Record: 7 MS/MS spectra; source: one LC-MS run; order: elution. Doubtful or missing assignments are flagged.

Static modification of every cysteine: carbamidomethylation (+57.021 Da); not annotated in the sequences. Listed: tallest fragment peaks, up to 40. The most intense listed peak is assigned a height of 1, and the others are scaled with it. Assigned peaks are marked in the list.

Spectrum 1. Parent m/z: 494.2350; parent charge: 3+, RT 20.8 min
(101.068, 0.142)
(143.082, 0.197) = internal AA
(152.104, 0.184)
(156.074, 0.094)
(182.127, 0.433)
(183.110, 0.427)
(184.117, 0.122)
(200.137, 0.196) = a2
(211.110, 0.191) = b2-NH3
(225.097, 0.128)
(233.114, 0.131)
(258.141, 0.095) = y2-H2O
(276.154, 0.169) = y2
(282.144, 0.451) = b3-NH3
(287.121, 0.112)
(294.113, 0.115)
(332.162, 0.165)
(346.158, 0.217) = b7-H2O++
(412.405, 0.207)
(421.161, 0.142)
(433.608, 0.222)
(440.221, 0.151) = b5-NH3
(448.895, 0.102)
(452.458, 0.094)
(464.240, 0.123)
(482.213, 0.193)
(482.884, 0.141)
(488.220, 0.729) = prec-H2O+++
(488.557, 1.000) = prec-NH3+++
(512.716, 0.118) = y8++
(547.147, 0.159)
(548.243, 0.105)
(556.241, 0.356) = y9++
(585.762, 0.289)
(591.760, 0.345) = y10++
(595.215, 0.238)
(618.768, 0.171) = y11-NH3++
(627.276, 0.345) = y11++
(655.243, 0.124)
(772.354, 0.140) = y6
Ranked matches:
#1 QVAASN[Deamidated]HMTTYEK [0.85]
#2 another sequence or form [0.15]
Chemical formula: C62H97N17O23S; Theoretical neutral mass: 1479.6664 Da; Mass error: +11.3 ppm; Matched intensity: 54%; Backbone bonds with an ion: 6 of 12; Species: Haloferax mediterranei; Stretches of unproven order: Q1-V2, N6-H7, M8-Y11, E12-K13

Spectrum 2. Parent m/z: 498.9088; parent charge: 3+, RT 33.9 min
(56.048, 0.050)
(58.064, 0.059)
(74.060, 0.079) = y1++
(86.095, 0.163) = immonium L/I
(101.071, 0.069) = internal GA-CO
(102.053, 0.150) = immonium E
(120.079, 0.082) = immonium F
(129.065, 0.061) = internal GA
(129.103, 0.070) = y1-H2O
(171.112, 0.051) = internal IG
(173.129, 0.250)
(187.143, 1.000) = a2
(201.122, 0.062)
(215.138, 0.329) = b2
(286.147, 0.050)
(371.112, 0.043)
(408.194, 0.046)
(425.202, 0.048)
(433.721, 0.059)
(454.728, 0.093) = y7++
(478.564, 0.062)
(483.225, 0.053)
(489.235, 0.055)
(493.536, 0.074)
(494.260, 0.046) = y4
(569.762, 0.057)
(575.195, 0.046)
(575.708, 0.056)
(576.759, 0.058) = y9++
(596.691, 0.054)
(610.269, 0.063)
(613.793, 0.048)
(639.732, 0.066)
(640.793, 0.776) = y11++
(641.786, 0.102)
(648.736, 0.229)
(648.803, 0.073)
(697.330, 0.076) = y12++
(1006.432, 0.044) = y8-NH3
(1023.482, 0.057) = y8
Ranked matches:
#1 TIGAEDEREAFEK [0.99]
Chemical formula: C63H99N17O25; Theoretical neutral mass: 1493.6998 Da; Mass error: +3.2 ppm; Matched intensity: 65%; Backbone bonds with an ion: 7 of 12; Species: Haloferax mediterranei; Cleavage: one end was not made by the enzyme; Stretches of unproven order: G3-A4, E7-E9, A10-E12

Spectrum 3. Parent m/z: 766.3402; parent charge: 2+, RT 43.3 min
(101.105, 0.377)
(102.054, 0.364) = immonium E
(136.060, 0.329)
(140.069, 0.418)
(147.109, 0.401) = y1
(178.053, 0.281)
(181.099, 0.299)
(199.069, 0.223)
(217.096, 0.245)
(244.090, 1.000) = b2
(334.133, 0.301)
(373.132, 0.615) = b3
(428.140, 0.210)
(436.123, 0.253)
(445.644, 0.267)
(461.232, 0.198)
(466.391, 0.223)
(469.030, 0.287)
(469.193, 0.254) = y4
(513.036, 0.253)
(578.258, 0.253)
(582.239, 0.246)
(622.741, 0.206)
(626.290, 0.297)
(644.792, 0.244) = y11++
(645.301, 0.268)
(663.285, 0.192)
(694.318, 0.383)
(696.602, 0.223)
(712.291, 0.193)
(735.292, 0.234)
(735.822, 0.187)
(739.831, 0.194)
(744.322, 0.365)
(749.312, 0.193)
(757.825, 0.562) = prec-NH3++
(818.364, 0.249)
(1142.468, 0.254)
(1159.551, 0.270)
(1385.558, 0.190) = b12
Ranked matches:
#1 NEEPTYVVMNGEK and a sodium ion in place of a proton (+21.982 Da), position not fixed by the fragments [0.30]
#2 another sequence or form [0.70]

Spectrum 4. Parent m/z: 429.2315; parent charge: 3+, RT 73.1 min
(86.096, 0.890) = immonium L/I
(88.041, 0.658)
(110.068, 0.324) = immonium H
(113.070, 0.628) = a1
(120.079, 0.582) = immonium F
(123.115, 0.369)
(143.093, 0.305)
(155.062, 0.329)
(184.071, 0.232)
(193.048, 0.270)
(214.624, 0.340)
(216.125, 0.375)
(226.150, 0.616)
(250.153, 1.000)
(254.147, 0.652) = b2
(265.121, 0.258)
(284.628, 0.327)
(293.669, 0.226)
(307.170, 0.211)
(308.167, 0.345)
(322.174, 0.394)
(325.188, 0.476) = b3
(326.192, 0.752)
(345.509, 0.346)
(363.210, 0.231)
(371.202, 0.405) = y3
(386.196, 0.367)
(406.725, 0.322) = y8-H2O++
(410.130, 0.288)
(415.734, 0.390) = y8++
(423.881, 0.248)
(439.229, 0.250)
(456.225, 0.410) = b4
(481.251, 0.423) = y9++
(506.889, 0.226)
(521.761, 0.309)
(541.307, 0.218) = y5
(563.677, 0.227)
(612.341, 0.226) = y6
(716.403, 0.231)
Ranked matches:
#1 [Delta:H(2)C(2)]-NLAMFAAAVHSK [0.85]
#2 another sequence or form [0.15]
Theoretical neutral mass: 1284.6649 Da; Mass error: +6.1 ppm; Matched intensity: 38%; Backbone bonds with an ion: 6 of 11; Species: Haloferax mediterranei; Stretches of unproven order: N1-L2, F5-A6, A8-V9, H10-K12

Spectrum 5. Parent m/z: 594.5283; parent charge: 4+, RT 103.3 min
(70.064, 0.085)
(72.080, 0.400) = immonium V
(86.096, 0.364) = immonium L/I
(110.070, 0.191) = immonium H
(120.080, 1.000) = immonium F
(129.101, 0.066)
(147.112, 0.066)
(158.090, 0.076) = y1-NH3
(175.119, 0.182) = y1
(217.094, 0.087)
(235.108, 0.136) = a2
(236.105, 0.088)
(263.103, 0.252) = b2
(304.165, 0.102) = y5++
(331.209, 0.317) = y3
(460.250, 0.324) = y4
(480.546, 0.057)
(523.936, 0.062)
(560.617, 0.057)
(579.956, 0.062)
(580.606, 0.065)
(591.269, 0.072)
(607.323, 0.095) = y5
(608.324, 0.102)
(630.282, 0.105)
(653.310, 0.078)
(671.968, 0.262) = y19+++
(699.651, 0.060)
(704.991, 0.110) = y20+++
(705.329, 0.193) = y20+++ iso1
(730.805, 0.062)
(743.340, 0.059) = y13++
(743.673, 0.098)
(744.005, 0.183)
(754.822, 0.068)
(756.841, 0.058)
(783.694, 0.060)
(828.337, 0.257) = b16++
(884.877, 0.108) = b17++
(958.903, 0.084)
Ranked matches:
#1 FDVGADEGVAHLFSGDLFEGVR + a potassium ion in place of a proton (+37.956 Da) (site open) [0.40]
#2 another sequence or form [0.60]

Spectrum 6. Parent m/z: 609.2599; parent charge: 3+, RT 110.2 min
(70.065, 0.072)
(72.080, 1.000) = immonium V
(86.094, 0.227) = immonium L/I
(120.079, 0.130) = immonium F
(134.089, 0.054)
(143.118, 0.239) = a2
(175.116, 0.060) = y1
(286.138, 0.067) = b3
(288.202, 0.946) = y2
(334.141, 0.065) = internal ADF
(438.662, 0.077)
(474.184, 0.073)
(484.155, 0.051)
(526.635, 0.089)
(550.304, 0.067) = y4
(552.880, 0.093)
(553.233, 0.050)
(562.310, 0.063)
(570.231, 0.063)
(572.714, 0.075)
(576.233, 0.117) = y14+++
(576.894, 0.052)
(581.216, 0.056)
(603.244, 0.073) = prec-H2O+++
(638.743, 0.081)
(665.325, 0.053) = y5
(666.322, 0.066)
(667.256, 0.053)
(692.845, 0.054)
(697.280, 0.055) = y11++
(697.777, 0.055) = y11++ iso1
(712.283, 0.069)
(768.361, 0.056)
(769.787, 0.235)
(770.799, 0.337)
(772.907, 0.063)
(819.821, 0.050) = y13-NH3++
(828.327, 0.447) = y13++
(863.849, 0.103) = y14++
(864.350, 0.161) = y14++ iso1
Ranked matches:
#1 VADFIDAFEDDFDIR with a calcium ion in place of two protons (+37.947 Da); the site is not settled [0.90]
Species: Haloferax mediterranei

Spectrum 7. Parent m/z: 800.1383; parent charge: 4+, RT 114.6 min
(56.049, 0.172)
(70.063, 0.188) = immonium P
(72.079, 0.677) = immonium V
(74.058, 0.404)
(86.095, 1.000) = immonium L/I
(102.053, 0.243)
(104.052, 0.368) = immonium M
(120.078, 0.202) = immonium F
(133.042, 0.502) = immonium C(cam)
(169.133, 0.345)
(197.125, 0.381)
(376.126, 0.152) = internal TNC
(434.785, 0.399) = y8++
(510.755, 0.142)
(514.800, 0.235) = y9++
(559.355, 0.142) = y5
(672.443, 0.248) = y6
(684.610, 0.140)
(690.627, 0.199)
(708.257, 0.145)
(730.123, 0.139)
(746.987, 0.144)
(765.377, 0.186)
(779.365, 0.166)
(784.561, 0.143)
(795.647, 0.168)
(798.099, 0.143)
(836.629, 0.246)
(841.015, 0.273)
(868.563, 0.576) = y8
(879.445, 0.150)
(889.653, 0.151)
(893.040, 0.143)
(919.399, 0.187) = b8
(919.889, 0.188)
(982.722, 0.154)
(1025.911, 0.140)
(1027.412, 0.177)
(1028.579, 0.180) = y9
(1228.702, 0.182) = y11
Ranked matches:
#1 DIDGPHFHTFFFTNCMTVCPVLISALR via the M+2 peak [0.50]
#2 DIDGPHFHTFFFTN[Deamidated]CMTVCPVLISALR via the M+1 peak [0.10]
#3 another sequence or form [0.40]

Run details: Organism of origin: Haloferax mediterranei ATCC 33500. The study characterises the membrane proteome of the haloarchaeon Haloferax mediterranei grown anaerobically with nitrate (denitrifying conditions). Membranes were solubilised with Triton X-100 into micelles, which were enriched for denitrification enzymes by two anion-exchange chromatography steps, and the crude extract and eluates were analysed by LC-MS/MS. Membrane pellet solubilised with Triton X-100, enriched by DEAE-Sepharose then Q-Sepharose; TCA precipitation, reduction, alkylation, trypsin in-solution digestion, C18 desalting; Agilent 1290 LC with AdvanceBio peptide mapping column, 6550 QTOF, positive ESI, Auto MS/MS top 20. Experimental condition: strain: R-4 (ATCC 33500); material: membrane fraction (detergent micelles); genotype: wild type; treatment: anaerobic with 50 mM nitrate (denitrifying); time: 6 days anaerobic incubation; medium: 20% salt water with 0.5% yeast extract; extract: Triton X-100 solubilised membrane proteins; method: reversed-phase peptide LC, positive ESI QTOF, Auto MS/MS. Proteolytic enzyme: trypsin. Fragmentation: CID.